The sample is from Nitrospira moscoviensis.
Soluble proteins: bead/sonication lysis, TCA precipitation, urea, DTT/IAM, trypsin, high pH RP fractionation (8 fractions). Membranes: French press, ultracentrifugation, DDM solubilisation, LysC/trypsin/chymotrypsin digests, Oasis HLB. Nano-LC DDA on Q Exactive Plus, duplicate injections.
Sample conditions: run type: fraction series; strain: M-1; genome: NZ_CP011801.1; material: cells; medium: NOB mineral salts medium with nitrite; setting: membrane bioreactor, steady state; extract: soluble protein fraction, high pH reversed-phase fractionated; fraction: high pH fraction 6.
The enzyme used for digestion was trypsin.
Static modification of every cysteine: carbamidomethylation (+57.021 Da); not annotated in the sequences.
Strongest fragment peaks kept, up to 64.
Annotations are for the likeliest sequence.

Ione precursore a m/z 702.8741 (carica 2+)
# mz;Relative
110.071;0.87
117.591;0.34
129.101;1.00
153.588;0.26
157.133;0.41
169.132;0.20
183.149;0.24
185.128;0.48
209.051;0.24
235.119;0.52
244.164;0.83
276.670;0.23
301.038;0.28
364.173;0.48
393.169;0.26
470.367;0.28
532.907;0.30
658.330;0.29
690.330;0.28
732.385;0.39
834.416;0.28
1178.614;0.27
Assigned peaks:
y8 834.42
Proposed peptides:
1. KTVEIAAYADAPR, probability 60%